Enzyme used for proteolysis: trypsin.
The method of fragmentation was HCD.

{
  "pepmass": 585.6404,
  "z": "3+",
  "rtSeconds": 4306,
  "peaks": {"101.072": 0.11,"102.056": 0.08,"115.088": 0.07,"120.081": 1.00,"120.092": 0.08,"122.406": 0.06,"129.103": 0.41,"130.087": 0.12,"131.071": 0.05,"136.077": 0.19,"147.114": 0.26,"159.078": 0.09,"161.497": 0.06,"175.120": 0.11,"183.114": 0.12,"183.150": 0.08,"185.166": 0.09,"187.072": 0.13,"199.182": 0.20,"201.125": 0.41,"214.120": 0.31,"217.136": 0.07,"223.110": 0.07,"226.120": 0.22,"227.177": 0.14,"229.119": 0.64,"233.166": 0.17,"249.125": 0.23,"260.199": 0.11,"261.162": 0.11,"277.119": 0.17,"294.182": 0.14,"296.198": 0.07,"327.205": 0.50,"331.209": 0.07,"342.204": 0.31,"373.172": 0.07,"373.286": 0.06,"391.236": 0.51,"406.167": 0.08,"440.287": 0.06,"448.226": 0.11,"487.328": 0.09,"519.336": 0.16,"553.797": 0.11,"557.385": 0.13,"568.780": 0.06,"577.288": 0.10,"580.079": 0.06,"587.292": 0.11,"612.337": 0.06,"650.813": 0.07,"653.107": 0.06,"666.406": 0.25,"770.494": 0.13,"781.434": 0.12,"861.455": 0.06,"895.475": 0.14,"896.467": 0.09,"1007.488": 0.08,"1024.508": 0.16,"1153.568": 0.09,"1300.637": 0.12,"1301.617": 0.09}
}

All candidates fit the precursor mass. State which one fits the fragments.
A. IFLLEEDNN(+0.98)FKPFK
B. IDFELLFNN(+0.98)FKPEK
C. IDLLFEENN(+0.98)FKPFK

Candidate C. Tally of matched b and y ions: 9 for A, 3 for B and 14 for C.

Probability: 0.98
Assignments: 102.056 -> imm E, 120.081 -> imm F, 129.103 -> y1-H2O+, 130.087 -> y1-NH3+, 147.114 -> y1+, 199.182 -> int LL-CO, 201.125 -> a2+, 227.177 -> int LL, 229.119 -> b2+, 233.166 -> int LF-CO, 249.125 -> int FE-CO, 261.162 -> int LF, 277.119 -> int FE, 294.182 -> y2+, 342.204 -> b3+, 391.236 -> y3+, 406.167 -> int FEE, 519.336 -> y4+, 568.780 -> y9-NH3++, 577.288 -> y9++, 650.813 -> y10++, 666.406 -> y5+, 781.434 -> y6+, 895.475 -> y7+, 1007.488 -> y8-NH3+, 1024.508 -> y8+, 1153.568 -> y9+, 1300.637 -> y10+